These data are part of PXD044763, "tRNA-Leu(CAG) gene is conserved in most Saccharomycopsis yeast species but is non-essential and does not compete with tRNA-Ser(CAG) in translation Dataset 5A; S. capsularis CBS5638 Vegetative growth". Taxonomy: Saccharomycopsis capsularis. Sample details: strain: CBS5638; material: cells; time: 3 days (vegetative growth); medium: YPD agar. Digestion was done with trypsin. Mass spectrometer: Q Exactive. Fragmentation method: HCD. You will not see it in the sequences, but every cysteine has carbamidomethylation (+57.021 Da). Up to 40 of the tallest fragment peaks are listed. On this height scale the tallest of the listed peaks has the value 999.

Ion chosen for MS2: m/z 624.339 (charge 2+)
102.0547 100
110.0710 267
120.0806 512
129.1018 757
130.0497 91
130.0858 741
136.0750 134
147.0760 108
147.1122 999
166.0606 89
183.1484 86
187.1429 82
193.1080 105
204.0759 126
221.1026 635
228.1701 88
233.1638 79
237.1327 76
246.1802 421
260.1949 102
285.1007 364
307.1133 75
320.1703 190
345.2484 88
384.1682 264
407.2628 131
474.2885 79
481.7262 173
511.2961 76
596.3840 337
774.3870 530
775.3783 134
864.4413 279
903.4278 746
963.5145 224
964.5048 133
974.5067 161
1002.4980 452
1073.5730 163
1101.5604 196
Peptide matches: {"RIQFGGDEVVK": "85%", "anything else": "15%"}
Modifications: none
Formula: C55H90N16O17
Theoretical neutral mass: 1246.6670 Da
Neutral mass: 1246.663 Da
Order not fixed by the main ion series: R1-D7
Peak assignments:
* 102.0547 = imm(E)
* 120.0806 = imm(F)
* 129.1018 = y1-H2O
* 130.0858 = y1-NH3
* 147.1122 = y1
* 228.1701 = y2-H2O
* 246.1802 = y2
* 345.2484 = y3
* 474.2885 = y4
* 774.3870 = b7
* 903.4278 = b8
* 974.5067 = a9
* 1002.4980 = b9
* 1073.5730 = a10
* 1101.5604 = b10